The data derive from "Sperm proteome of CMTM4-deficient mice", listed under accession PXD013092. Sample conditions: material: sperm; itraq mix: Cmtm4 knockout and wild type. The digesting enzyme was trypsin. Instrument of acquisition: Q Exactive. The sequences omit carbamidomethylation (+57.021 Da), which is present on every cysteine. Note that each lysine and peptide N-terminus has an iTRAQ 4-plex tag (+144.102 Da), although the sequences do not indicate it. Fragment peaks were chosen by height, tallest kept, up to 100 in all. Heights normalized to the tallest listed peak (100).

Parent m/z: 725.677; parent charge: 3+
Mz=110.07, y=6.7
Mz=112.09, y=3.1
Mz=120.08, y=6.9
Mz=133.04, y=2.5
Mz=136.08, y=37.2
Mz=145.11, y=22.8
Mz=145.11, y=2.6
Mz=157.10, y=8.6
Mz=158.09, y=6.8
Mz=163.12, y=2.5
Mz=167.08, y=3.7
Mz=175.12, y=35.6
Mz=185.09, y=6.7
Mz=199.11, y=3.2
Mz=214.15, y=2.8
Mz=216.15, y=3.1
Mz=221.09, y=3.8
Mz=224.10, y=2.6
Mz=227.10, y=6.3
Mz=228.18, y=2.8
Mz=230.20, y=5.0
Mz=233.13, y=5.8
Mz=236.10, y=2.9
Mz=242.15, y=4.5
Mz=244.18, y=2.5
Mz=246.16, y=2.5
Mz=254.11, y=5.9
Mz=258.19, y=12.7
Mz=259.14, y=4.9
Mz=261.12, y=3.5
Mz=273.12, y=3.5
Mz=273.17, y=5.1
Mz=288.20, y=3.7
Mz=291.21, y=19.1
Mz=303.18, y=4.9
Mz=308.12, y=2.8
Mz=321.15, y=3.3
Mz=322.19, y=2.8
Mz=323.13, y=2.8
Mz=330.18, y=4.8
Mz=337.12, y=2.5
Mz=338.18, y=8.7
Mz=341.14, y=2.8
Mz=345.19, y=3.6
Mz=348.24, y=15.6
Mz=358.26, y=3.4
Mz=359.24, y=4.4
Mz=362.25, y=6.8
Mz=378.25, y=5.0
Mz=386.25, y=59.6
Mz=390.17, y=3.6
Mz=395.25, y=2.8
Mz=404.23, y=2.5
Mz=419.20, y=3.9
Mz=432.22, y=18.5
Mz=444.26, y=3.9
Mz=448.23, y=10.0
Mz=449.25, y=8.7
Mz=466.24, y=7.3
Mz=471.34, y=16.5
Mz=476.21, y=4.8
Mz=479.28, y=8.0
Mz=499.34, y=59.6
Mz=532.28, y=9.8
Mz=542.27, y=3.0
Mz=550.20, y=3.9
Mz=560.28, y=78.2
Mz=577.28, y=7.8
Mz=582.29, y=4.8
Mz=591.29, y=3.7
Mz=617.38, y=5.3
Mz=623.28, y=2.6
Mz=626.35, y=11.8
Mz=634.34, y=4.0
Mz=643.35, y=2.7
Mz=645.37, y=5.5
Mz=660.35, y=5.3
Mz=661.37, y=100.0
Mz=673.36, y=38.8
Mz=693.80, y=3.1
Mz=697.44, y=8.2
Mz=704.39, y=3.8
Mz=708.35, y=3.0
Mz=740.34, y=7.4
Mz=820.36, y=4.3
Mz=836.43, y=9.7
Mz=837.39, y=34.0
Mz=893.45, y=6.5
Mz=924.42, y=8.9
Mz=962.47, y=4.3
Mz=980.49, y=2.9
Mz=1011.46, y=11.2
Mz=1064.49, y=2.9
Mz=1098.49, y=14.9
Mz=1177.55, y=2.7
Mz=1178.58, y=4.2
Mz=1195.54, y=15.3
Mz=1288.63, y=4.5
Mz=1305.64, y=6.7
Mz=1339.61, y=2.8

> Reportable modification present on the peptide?
No modifications to list.

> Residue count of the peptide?
18 residues in total.

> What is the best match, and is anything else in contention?
#1 ASEQIYGSPSSSPYECLR (confidence 0.99)

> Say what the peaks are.
112.09 Imm-R-NH3, 133.04 Imm-C(cam), 136.08 Imm-Y, 145.11 cleaved tag, 158.09 y1-NH3, 175.12 y1, 216.15 b1, 288.20 y2, 303.18 b2, 308.12 int YGS, 390.17 int PYE, 404.23 a3, 419.20 y6²⁺, 432.22 b3, 448.23 y3, 532.28 a4, 542.27 b4-H2O, 550.20 int PYEC, 560.28 b4, 577.28 y4, 645.37 a5, 673.36 b5, 740.34 y5, 820.36 y6-NH3, 836.43 b6, 837.39 y6, 893.45 b7, 924.42 y7, 962.47 b8-H2O, 1011.46 y8, 1098.49 y9, 1195.54 y10

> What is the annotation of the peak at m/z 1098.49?
The ion observed at m/z 1098.49 is y9. It represents the last 9 residues (SSSPYECLR), charge 1+.